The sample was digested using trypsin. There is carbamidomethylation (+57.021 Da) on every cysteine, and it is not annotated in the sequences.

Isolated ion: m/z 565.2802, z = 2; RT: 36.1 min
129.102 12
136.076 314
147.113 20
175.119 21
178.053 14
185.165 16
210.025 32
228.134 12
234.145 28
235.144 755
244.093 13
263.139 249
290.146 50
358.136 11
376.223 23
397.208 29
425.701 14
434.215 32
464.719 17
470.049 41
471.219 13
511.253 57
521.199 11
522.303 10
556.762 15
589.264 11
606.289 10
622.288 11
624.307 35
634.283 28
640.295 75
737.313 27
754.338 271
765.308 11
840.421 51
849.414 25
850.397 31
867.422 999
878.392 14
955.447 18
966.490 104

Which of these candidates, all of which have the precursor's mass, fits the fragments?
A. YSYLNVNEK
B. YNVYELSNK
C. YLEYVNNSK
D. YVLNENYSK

D. A count of matched b and y ions gives 2 for A, 2 for B, 3 for C and 11 for D.

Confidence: 0.99
Assigned peaks: y1-H2O+ = 129.102; imm Y = 136.076; y1+ = 147.113; internal LN = 228.134; y2+ = 234.145; a2+ = 235.144; internal NE = 244.093; b2+ = 263.139; internal NEN = 358.136; b3+ = 376.223; y3+ = 397.208; y7-NH3++ = 425.701; y7++ = 434.215; internal LNEN = 471.219; y4+ = 511.253; internal NENY = 521.199; parent-NH3++ = 556.762; y5-H2O+ = 622.288; y5+ = 640.295; y6-NH3+ = 737.313; y6+ = 754.338; y7-H2O+ = 849.414; y7-NH3+ = 850.397; y7+ = 867.422; y8+ = 966.490